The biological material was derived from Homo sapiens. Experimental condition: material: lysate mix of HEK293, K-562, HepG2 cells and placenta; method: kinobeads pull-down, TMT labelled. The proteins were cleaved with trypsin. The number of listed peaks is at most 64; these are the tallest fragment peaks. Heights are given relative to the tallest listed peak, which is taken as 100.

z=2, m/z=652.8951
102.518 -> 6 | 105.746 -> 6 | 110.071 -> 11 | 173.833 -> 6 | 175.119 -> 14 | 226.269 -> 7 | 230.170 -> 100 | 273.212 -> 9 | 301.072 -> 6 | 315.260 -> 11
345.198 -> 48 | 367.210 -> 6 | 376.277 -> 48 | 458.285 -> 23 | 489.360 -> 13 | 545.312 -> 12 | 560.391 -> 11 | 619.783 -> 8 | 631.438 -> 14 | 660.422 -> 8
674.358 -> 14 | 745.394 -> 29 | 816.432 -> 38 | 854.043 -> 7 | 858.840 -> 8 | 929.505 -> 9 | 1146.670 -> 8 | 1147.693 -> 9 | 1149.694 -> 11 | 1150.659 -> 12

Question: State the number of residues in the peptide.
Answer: Its length is 8 residues.

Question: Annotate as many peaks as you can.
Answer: intact tag 230.170, b1 345.198, y1 376.277, b6 816.432, b5 745.394, b2 458.285, y4 631.438, b4 674.358, y2 489.360, b3 545.312, y3 560.391, b7 929.505

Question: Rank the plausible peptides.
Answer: (tmt)-DISEAALK(tmt)
Conf.: 0.99

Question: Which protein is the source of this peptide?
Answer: Small ribosomal subunit protein mS39 (PTCD3, Q96EY7), residues 151 to 158.

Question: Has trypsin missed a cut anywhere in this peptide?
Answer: None.

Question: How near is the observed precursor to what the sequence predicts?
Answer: The error is +0.3 ppm relative to the theoretical m/z of 652.8949.